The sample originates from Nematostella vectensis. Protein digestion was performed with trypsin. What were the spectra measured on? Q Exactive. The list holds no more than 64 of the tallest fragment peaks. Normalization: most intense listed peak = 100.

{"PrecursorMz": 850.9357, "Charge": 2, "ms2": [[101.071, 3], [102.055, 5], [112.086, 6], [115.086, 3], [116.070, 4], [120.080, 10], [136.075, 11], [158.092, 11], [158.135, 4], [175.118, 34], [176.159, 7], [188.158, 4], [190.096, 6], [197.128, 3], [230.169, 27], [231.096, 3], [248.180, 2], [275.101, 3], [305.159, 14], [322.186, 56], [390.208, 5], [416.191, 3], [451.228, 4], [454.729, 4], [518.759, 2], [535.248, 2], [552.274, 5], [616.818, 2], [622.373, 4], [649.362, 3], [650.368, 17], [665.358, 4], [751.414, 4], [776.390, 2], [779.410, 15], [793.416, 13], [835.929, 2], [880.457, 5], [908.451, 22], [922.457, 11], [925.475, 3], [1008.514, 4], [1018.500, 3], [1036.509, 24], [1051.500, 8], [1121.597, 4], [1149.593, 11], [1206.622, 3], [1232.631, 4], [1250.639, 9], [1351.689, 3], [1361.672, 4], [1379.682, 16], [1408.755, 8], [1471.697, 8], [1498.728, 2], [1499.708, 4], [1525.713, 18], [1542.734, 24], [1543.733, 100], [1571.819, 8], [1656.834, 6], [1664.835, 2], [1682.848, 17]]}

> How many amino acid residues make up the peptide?
11 residues long.

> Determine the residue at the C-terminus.
Arginine, symbol R.

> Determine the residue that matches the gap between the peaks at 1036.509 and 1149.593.
Gap of 113.084 observed, consistent with residue mass 113.084 for leucine or isoleucine (L/I).

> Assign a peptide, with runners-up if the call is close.
* [+42.0106]-SYK[+229.1629]EEQLTEFR	0.99

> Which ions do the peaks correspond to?
| m/z | ion |
|---|---|
| 175.118 | y1 |
| 322.186 | y2 |
| 451.228 | y3 |
| 552.274 | y4 |
| 665.358 | y5 |
| 793.416 | y6 |
| 922.457 | y7 |
| 1051.500 | y8 |
| 1408.755 | y9 |
| 1571.819 | y10 |
| 650.368 | b3 |
| 779.410 | b4 |
| 908.451 | b5 |
| 454.729 | b5++ |
| 1036.509 | b6 |
| 518.759 | b6++ |
| 1149.593 | b7 |
| 1250.639 | b8 |
| 1379.682 | b9 |
| 158.092 | y1-NH3 |
| 305.159 | y2-NH3 |
| 535.248 | y4-NH3 |
| 776.390 | y6-NH3 |
| 275.101 | b2-H2O |
| 1018.500 | b6-H2O |
| 1232.631 | b8-H2O |
| 616.818 | b8-H2O++ |
| 1361.672 | b9-H2O |
| 102.055 | a1 |
| 622.373 | a3 |
| 751.414 | a4 |
| 880.457 | a5 |
| 1008.514 | a6 |
| 1121.597 | a7 |
| 1351.689 | a9 |
| 231.096 | internal-TE |
| 101.071 | Imm-Q |
| 112.086 | Imm-R-NH3 |
| 120.080 | Imm-F |
| 136.075 | Imm-Y |
| 230.169 | whole tag |

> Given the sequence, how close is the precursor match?
The error is -3.0 ppm, given a calculated m/z of 850.9383.

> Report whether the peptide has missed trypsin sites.
The count is 1, after K3.

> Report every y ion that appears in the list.
y1, y2, y3, y4, y5, y6, y7, y8, y9 and y10.